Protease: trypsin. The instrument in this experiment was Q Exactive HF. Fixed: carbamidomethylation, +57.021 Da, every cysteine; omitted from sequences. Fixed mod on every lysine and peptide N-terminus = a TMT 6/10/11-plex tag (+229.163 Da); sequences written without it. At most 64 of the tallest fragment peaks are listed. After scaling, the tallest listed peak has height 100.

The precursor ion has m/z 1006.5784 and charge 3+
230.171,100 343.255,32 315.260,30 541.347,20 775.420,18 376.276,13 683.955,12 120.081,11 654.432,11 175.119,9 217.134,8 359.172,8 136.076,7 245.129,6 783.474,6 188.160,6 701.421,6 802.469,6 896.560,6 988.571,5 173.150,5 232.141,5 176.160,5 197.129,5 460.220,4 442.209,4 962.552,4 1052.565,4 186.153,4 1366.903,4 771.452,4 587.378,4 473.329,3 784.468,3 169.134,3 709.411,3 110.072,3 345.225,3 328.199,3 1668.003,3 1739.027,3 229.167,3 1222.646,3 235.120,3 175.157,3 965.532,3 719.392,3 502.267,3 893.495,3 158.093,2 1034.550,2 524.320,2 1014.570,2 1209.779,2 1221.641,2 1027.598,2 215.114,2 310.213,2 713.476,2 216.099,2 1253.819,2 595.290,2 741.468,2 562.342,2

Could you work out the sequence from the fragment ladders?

Taking the precursor at m/z 1006.5784 with its charge of 3+, we get a neutral mass of 3016.713 Da.

Stepping through the y ions from the C-terminus, beginning from water plus a proton (19.018):
y1 175.119: +156.101 = R
y2 232.141: +57.022 = G
y3 345.225: +113.084 = L/I
y5 541.347: +196.122 = a gap that could be P + V
y6 654.432: +113.085 = L/I
y7 783.474: +129.042 = E
y8 896.560: +113.086 = L/I
y9 1253.819: +357.259 = K(+229.16)
y10 1366.903: +113.084 = L/I
y ion 1668.003: +301.100 = a gap that could be D + W
y ion 1739.027: +71.024 = A
From the final y ion to the whole peptide (MH+): 1278.69 = an unread stretch

Stepping through the b ions from the N-terminus, beginning from a proton (1.007):
b1 343.255: +342.248 = L/I with the terminal +229.16
b3 587.378: +244.123 = a gap that could be F + P, or L/I + M
b4 701.421: +114.043 = N
b5 802.469: +101.048 = T
b6 965.532: +163.063 = Y
b7 1052.565: +87.033 = S

b 1052.565 plus y 1739.027 differs from the neutral mass plus two protons by 227.14 = a gap that could be A + R, or L/I + N, or Q + V

From these steps alone: L{244.123}NTYS{227.14}A{301.100}LKLEL{196.122}LGR. I and L are not distinguished.

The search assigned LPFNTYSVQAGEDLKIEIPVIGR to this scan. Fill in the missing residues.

244.123 = PF (calculated 244.121)
227.14 = VQ (calculated 227.127)
301.100 = GED (calculated 301.091)
196.122 = PV (calculated 196.121)
Peptide mass: 3016.700 Da (calculated).

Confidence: firm, 99%
Matched peaks:
- y(1)+, 175.119
- y(2)+, 232.141
- y(3)+, 345.225
- y(5)+, 541.347
- y(6)+, 654.432
- y(7)+, 783.474
- y(8)+, 896.560
- y(9)+, 1253.819
- y(10)+, 1366.903
- y(10)++, 683.955
- y(11)++, 741.468
- y(13)+, 1668.003
- y(14)+, 1739.027
- b(1)+, 343.255
- b(3)+, 587.378
- b(4)+, 701.421
- b(5)+, 802.469
- b(6)+, 965.532
- b(7)+, 1052.565
- y(1)-NH3+, 158.093
- y(2)-NH3+, 215.114
- y(3)-NH3+, 328.199
- y(5)-NH3+, 524.320
- b(7)-H2O+, 1034.550
- a(1)+, 315.260
- int(PV-CO), 169.134
- int(PV), 197.129
- int(NT), 216.099
- int(PF-CO), 217.134
- int(PF), 245.129
- int(IPV), 310.213
- int(PFN), 359.172
- int(PFNT), 460.220
- int(LKIE), 713.476
- immonium F, 120.081
- immonium Y, 136.076
- cleaved tag, 230.171